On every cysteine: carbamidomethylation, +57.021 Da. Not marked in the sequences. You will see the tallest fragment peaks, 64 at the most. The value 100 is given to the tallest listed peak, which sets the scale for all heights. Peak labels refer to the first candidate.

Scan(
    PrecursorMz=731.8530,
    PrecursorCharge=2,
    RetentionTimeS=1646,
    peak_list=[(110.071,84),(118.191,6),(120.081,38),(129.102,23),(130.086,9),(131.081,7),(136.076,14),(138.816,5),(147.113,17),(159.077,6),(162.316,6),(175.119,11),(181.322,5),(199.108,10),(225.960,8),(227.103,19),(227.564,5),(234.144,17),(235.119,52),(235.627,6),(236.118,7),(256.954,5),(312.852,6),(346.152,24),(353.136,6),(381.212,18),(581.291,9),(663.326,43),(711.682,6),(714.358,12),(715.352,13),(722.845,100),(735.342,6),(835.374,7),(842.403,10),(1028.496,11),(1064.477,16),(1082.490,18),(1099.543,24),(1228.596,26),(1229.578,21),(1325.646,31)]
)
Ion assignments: 722.845 precursor-H2O²⁺ | 110.071 immonium H | 235.119 b2 | 663.326 y12²⁺ | 120.081 immonium F | 1325.646 y12 | 1228.596 y11 | 1099.543 y10 | 346.152 b3-H2O | 129.102 y1-H2O | 227.103 PE internal | 381.212 y3 | 1082.490 b10 | 147.113 y1 | 234.144 y2 | 1064.477 b10-H2O | 1028.496 y9 | 199.108 PE-CO internal | 842.403 y7 | 581.291 y5 | 130.086 y1-NH3 | 131.081 AS-CO internal | 735.342 b7 | 159.077 AS internal
Interpretation: HPEASVNFAEFSK, probability 99%
Mods: none
Precursor mass error: +1.8 ppm
Intensity explained: 81%
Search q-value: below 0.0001
Order not shown by the fragments: S5-V6, A9-E10

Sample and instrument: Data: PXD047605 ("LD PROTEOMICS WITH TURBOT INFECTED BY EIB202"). The sample derives from Scophthalmus maximus. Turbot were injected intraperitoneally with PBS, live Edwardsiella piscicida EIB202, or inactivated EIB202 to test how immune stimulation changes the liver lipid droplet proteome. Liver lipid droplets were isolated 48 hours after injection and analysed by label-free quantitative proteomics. Sample conditions: material: liver lipid droplets; time: 48 hours post-injection; treatment: PBS injection (control). Proteins were cut into peptides with trypsin. The measurements used Q Exactive HF as the mass spectrometer and HCD for fragmentation.